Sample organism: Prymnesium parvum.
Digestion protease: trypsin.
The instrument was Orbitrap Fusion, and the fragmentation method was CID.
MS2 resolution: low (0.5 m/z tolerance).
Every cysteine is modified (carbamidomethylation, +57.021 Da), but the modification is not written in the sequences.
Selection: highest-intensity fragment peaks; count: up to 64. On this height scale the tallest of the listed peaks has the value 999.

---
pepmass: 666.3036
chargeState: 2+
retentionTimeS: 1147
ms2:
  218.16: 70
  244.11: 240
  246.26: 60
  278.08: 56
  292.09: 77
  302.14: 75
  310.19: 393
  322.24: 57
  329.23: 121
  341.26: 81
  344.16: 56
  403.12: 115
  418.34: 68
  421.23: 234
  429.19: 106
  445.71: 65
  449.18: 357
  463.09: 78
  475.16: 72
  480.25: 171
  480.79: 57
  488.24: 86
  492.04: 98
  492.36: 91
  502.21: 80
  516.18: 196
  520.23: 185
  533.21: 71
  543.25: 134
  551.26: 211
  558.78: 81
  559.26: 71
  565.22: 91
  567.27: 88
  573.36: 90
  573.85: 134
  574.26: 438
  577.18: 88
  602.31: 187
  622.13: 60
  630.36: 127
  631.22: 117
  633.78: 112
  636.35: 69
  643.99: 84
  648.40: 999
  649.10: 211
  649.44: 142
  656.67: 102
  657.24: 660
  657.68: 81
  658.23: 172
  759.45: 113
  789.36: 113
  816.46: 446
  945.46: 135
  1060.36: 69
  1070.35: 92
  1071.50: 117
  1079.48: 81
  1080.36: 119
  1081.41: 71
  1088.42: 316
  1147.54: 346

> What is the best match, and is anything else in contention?
AISDEGTDNGQPK (confidence 0.99)

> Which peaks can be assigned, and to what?
y(2) or a(3)	244.11
y(4)	429.19
a(5)	488.24
b(5)	516.18
y(5)	543.25
b(6)	573.36
y(11)^2	574.26
prec-H2O^2	657.24
y(6)	658.23
y(7)	759.45
b(8)	789.36
y(8)	816.46
y(9)	945.46
b(11)-H2O	1070.35
b(11)	1088.42
y(11)	1147.54

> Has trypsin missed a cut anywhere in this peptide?
There are none.

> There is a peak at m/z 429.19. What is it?
The ion at m/z 429.19 is y(4), corresponding to the last 4 residues (GQPK), charge 1+.